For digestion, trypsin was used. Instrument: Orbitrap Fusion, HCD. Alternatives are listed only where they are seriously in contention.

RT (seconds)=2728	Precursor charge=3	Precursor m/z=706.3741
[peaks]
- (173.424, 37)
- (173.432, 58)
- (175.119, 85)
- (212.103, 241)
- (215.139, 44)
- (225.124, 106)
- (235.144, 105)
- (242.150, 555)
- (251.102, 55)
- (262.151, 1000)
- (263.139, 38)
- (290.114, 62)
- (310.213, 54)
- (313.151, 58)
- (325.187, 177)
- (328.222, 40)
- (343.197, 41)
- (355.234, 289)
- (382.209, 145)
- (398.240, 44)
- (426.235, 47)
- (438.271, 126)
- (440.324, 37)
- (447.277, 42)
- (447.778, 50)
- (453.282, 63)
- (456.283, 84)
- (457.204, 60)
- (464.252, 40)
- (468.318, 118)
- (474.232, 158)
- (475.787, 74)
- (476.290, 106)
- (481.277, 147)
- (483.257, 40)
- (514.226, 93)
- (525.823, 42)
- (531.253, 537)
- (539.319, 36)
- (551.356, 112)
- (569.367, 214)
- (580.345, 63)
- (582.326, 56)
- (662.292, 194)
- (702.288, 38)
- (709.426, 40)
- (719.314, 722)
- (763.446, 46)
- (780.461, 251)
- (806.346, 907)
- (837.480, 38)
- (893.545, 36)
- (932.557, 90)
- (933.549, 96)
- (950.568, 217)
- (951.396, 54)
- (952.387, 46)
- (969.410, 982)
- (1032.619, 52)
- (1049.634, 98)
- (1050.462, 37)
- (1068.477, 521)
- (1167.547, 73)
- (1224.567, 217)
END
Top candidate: IQLLTPNIGVVYSGMGPDSR, confident
Chemical formula: C93H153N25O29S
Theoretical neutral mass: 2116.0987 Da
Error: +0.8 ppm
Bond coverage: 16 of 19
Observed mass: 2116.100 Da
Residues the ladder does not order: I1-Q2, P6-N7, P17-D18
What each peak is: 175.119 -> y1, 212.103 -> int. PN, 215.139 -> int. LT, 225.124 -> b2-NH3, 235.144 -> int. VY-CO, 242.150 -> b2, 251.102 -> int. YS, 262.151 -> y2, 263.139 -> int. VY, 310.213 -> int. LLT-H2O, 313.151 -> int. TPN, 325.187 -> int. PNI, 328.222 -> int. LLT, 355.234 -> b3, 382.209 -> int. PNIG, 426.235 -> int. LTPN, 440.324 -> a4, 456.283 -> int. QLLT, 457.204 -> y4-NH3, 468.318 -> b4, 474.232 -> y4, 481.277 -> int. PNIGV, 514.226 -> y5-NH3, 531.253 -> y5, 551.356 -> b5-H2O, 569.367 -> b5, 580.345 -> int. PNIGVV, 662.292 -> y6, 702.288 -> y7-NH3, 719.314 -> y7, 780.461 -> b7, 806.346 -> y8, 893.545 -> b8, 932.557 -> b9-H2O, 933.549 -> b9-NH3, 950.568 -> b9, 951.396 -> y9-H2O, 952.387 -> y9-NH3, 969.410 -> y9, 1049.634 -> b10, 1050.462 -> y10-H2O, 1068.477 -> y10, 1167.547 -> y11, 1224.567 -> y12